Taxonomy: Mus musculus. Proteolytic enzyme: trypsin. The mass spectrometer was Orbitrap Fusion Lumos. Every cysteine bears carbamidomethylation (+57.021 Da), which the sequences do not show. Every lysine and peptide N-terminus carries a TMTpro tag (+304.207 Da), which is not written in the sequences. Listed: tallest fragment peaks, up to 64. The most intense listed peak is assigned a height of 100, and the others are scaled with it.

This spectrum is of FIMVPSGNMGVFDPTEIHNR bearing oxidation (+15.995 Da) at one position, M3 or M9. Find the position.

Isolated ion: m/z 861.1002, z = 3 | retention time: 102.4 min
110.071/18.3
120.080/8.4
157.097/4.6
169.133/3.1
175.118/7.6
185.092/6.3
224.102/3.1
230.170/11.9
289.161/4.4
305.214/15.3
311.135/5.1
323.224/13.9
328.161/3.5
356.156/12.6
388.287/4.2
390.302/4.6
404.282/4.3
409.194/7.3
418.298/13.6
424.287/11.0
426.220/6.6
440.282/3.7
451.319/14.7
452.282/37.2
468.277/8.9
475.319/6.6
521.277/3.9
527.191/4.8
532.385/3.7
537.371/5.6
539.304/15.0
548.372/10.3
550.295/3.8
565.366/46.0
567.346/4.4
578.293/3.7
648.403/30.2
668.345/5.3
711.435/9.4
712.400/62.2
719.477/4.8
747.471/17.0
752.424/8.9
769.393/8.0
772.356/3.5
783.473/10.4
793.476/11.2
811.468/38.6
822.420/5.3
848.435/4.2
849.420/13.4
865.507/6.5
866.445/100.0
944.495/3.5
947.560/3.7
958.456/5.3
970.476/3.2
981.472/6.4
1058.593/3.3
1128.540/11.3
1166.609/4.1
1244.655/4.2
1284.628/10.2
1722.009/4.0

It is on M3, making the peptide FIM(ox)VPSGNMGVFDPTEIHNR. Supporting ion data: b3 at 712.400, b4 at 811.468 and b8 at 1166.609. Fit: M3, not M9.

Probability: 99%
Annotation:
y1	175.118
y2	289.161
y3	426.220
y4	539.304
y5	668.345
y6	769.393
y7	866.445
y8	981.472
y9	1128.540
y11	1284.628
b1	452.282
b2	565.366
b3	712.400
b4	811.468
b8	1166.609
y3-NH3	409.194
y7-H2O	848.435
y7-NH3	849.420
b3-CH4SO	648.403
b4-CH4SO	747.471
a1	424.287
a2	537.371
a4	783.473
int(GV)	157.097
int(PS)	185.092
int(PSGN)	356.156
int(PTEIH)	578.293
immonium H	110.071
immonium F	120.080
cleaved tag	305.214